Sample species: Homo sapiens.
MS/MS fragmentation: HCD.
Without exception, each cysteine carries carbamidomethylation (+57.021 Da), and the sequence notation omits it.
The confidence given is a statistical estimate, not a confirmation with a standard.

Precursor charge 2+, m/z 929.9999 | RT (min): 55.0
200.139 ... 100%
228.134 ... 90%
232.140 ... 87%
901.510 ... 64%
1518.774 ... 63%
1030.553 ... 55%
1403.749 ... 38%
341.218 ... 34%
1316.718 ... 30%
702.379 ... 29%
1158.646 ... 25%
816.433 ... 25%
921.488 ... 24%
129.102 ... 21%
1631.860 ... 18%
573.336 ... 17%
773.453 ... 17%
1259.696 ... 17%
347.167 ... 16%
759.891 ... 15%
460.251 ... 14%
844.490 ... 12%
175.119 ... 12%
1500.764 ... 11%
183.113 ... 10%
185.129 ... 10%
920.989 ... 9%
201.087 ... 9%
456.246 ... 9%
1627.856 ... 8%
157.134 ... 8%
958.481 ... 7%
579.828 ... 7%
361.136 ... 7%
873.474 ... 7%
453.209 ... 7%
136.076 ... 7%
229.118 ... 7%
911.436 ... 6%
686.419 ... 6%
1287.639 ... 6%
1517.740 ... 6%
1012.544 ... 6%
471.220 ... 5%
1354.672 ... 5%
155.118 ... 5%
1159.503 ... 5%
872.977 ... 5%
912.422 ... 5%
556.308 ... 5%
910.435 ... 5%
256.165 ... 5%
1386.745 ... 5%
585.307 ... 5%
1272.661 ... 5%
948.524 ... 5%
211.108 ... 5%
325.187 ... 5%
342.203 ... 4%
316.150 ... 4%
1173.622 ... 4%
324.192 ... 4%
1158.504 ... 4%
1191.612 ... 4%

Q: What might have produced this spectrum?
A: NLIDSGTKEGASILLDGR
Match probability: 0.99

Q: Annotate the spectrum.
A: 175.119 y1+, 200.139 a2+, 211.108 b2-NH3+, 228.134 b2+, 229.118 ID internal, 232.140 y2+, 316.150 IDS internal, 324.192 b3-NH3+, 341.218 b3+, 342.203 LID internal, 347.167 y3+, 361.136 DSGT internal, 456.246 b4+, 460.251 y4+, 556.308 y5-NH3+, 573.336 y5+, 579.828 y11++, 686.419 y6+, 702.379 y14++, 759.891 y15++, 773.453 y7+, 816.433 y16++, 844.490 y8+, 872.977 y17++, 873.474 y17++ 13C, 901.510 y9+, 920.989 p-H2O++, 921.488 p-NH3++, 958.481 b9+, 1012.544 y10-H2O+, 1030.553 y10+, 1158.646 y11+, 1259.696 y12+, 1316.718 y13+, 1403.749 y14+, 1500.764 y15-H2O+, 1518.774 y15+, 1627.856 b16+, 1631.860 y16+

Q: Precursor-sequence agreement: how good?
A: +3.0 ppm, based on a calculated m/z of 929.9971.